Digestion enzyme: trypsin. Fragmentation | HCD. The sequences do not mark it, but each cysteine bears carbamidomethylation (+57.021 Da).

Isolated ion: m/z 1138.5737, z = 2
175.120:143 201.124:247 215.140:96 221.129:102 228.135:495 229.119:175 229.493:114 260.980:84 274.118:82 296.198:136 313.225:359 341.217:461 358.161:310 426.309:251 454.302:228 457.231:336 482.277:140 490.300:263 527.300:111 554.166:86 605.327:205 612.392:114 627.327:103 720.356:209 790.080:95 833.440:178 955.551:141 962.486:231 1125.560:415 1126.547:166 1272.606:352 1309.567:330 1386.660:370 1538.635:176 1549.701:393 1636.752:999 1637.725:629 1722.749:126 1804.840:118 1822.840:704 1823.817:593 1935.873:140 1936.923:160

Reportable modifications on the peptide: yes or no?
Negative.

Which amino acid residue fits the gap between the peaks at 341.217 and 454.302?
They sit 113.085 apart, and that matches leucine or isoleucine (L/I) (residue mass 113.084).

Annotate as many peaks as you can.
1636.752 = y13, 1822.840 = y14, 228.135 = b3, 341.217 = b4, 1125.560 = y9, 1549.701 = y12, 1386.660 = y11, 313.225 = a4, 1272.606 = y10, 358.161 = int. EID, 490.300 = y4, 426.309 = a5, 201.124 = int. ID-28, 962.486 = y8, 454.302 = b5, 720.356 = y6, 605.327 = y5, 833.440 = y7, 229.119 = int. ID, 175.120 = y1, 1804.840 = y14-18, 215.140 = int. TI, 274.118 = int. WS

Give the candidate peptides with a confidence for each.
1. GGLLLWSYNFYEIDDTTIR 99%

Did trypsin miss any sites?
Zero.